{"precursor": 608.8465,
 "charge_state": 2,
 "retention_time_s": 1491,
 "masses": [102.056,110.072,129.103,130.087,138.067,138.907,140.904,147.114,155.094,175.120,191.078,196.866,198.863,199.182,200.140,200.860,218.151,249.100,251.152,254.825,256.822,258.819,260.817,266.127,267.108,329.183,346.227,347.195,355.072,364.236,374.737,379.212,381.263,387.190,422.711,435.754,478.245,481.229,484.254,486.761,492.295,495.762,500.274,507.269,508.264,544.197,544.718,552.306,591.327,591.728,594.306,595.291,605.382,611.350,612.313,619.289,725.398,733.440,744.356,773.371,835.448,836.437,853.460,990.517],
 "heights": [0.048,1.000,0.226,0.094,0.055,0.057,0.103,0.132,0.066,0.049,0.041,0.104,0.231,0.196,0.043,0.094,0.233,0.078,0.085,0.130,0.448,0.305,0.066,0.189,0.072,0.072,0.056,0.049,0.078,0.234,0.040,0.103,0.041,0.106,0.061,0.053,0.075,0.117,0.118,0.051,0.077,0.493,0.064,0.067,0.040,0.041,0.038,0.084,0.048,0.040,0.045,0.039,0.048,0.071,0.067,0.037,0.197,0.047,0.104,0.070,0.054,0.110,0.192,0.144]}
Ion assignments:
- 147.11: y1
- 218.15: y2
- 347.20: y3
- 484.25: y4
- 612.31: y5
- 725.40: y6
- 853.46: y7
- 990.52: y8
- 495.76: y8++
- 552.31: y9++
- 364.24: b3
- 492.30: b4
- 605.38: b5
- 733.44: b6
- 435.75: b7++
- 500.27: b8++
- 129.10: y1-H2O
- 130.09: y1-NH3
- 200.14: y2-H2O
- 329.18: y3-H2O
- 594.31: y5-H2O
- 595.29: y5-NH3
- 835.45: y7-H2O
- 836.44: y7-NH3
- 486.76: y8-H2O++
- 346.23: b3-H2O
- 199.18: a2
- 249.10: int(HE-H2O)
- 251.15: int(LH)
- 266.13: int(HQ)
- 267.11: int(HE)
- 379.21: int(LHQ)
- 507.27: int(HQIQ)
- 102.06: immonium E
- 110.07: immonium H
Rank 1: LLHQIQHEAK (prob. 99%)
Intensity explained: 64%; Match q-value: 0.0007; Protein match: Dihydrolipoyl dehydrogenase (LPD1, Q59RQ6); Taxon: Candida albicans; Neutral mass: 1215.678 Da

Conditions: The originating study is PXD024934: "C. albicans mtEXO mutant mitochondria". In terms of species, the sample is from Candida albicans. Sample details: material: isolated mitochondria; extract: FASP trypsin digest. The protease here was trypsin. Instrument: LTQ Orbitrap Elite (fragmentation by HCD).